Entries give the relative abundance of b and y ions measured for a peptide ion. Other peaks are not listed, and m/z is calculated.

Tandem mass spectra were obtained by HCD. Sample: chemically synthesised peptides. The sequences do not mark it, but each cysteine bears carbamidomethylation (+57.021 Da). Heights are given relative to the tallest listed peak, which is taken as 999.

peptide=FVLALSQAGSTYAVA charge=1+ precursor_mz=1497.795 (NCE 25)
431.265	80	b4
544.349	90	b5
631.381	90	b6
739.362	140	y8
759.440	290	b7
830.477	599	b8
867.421	120	y9
887.499	300	b9
954.453	210	y10
974.531	310	b10
1067.537	100	y11
1075.578	290	b11
1138.574	80	y12
1238.642	350	b12
1251.658	80	y13
1309.679	859	b13
1408.747	999	b14

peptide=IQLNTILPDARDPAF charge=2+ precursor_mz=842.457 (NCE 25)
242.150	390	b2
334.176	60	y3
355.234	140	b3
449.203	10	y4
469.277	60	b4
570.325	130	b5
605.304	40	y5
676.341	180	y6
683.409	200	b6
721.886	40	y13++
724.399	10	b13++
759.917	50	b14++
785.915	20	y14++
791.368	30	y7
796.493	110	b7
888.421	999	y8
1001.505	579	y9
1114.589	170	y10
1215.637	110	y11
1235.711	10	b11
1329.680	120	y12
1350.738	50	b12
1442.764	160	y13

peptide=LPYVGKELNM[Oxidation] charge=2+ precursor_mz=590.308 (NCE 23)
211.144	154	b2
374.207	154	b3
473.276	154	b4
485.239	154	y8++
533.766	999	y9++
707.339	384	y6
806.408	230	y7
969.471	307	y8

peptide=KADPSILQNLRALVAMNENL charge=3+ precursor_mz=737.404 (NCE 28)
132.102	120	y1
200.139	60	b2
246.145	300	y2
315.166	300	b3
363.213	20	b7++
375.187	40	y3
489.230	40	y4
612.335	60	b6
618.857	50	b11++
620.271	30	y5
654.375	80	b12++
691.308	40	y6
710.917	340	b13++
725.419	30	b7
760.451	969	b14++
790.376	10	y7
795.970	999	b15++
853.478	30	b8
861.490	719	b16++
918.512	450	b17++
967.521	10	b9
983.033	589	b18++
1040.054	160	b19++
1041.554	160	y19++